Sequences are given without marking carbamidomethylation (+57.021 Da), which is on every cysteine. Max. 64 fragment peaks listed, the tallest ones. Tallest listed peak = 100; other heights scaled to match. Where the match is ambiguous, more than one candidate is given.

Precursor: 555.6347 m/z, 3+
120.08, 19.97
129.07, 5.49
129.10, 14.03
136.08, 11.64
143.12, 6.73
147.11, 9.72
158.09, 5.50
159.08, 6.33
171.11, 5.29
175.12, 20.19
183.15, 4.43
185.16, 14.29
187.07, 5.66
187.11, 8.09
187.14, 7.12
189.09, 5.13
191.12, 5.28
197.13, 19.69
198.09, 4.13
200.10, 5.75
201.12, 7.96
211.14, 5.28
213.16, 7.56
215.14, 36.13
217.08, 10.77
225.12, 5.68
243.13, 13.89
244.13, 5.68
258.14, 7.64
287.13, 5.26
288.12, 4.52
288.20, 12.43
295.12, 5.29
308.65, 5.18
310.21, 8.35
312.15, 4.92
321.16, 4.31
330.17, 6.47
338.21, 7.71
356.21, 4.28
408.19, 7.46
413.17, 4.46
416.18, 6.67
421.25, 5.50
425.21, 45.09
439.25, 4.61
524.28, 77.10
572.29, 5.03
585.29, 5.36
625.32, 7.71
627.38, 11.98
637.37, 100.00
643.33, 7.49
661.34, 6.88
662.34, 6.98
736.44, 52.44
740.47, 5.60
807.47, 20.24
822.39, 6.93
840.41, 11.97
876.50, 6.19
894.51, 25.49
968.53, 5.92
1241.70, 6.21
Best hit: ELLTDAQSAVLVSYR
Est. probability: 99%
Other contenders: nothing close
Mods: none
Calculated mass: 1663.8781 Da
Mass error: +2.5 ppm
Intensity explained: 73%
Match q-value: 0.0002
Protein: Large ribosomal subunit protein uL10 (rplJ, B0MHE3)
Location: 16-30
Stretches of unproven order: E1-L2, T4-D5, S13-Y14
Fragment assignments:
120.08, 19.97 (none)
129.07, 5.49 (none)
129.10, 14.03 (none)
136.08, 11.64 (imm. Y)
143.12, 6.73 (int(AV-28))
147.11, 9.72 (none)
158.09, 5.50 (y1-17)
159.08, 6.33 (int(SA))
171.11, 5.29 (int(AV))
175.12, 20.19 (y1)
183.15, 4.43 (none)
185.16, 14.29 (int(VL-28))
187.07, 5.66 (int(DA))
187.11, 8.09 (int(VS))
187.14, 7.12 (none)
189.09, 5.13 (int(TD-28))
191.12, 5.28 (none)
197.13, 19.69 (none)
198.09, 4.13 (none)
200.10, 5.75 (int(AQ))
201.12, 7.96 (none)
211.14, 5.28 (none)
213.16, 7.56 (int(VL))
215.14, 36.13 (a2)
217.08, 10.77 (int(TD))
225.12, 5.68 (b2-18)
243.13, 13.89 (b2)
244.13, 5.68 (none)
258.14, 7.64 (int(SAV))
287.13, 5.26 (int(AQS))
288.12, 4.52 (int(TDA))
288.20, 12.43 (none)
295.12, 5.29 (none)
308.65, 5.18 (none)
310.21, 8.35 (none)
312.15, 4.92 (int(LTD-18))
321.16, 4.31 (y2-17)
330.17, 6.47 (int(LTD))
338.21, 7.71 (none)
356.21, 4.28 (b3)
408.19, 7.46 (y3-17)
413.17, 4.46 (none)
416.18, 6.67 (int(TDAQ))
421.25, 5.50 (none)
425.21, 45.09 (y3)
439.25, 4.61 (b4-18)
524.28, 77.10 (y4)
572.29, 5.03 (b5)
585.29, 5.36 (none)
625.32, 7.71 (b6-18)
627.38, 11.98 (none)
637.37, 100.00 (y5)
643.33, 7.49 (b6)
661.34, 6.88 (none)
662.34, 6.98 (none)
736.44, 52.44 (y6)
740.47, 5.60 (none)
807.47, 20.24 (y7)
822.39, 6.93 (none)
840.41, 11.97 (b8-18)
876.50, 6.19 (y8-18)
894.51, 25.49 (y8)
968.53, 5.92 (none)
1241.70, 6.21 (none)

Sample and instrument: The study covers Anaerostipes caccae and Pseudoramibacter alactolyticus. Experimental condition: material: cells; time: mid-exponential phase. The proteins were cleaved with trypsin. Instrument used: Q Exactive. Fragmentation used: HCD.